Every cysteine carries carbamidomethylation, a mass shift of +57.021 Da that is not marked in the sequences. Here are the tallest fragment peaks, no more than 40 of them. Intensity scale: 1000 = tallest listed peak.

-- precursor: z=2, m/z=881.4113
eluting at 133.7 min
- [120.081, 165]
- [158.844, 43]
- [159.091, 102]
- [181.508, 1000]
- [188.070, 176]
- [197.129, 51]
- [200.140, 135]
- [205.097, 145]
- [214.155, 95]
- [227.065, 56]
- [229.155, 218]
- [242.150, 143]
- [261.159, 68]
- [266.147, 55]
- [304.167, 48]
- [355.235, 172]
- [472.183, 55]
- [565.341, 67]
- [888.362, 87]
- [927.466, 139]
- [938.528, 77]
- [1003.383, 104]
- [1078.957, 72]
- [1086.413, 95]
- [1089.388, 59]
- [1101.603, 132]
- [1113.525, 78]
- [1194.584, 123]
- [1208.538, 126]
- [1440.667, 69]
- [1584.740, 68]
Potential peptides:
  QLLPVCDTWEDTVW (confidence 90%)
Calculated monoisotopic mass: 1760.8080 Da | Precursor mass error: +0.0 ppm | Share of listed intensity explained: 23% | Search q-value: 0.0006 | Protein match: Nuclear pore complex protein Nup107 (NUP107, P57740) | Residues: 437-450 | Species: Homo sapiens | Specificity: one end was not made by the enzyme
Peak labels: Imm-W at 159.09; y1 at 205.10; a2 at 214.16; b2 at 242.15; y2 at 304.17; b3 at 355.24; b8 at 927.47; b12-H2O at 1440.67

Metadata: Material from Homo sapiens was analysed. Conditions of this sample: strain: HEK293T; material: cells; genotype: overexpression of FLAG-tagged LARS; extract: anti-FLAG affinity purification, in-gel digest of LARS band. The protease used was trypsin. MS used: Orbitrap Eclipse.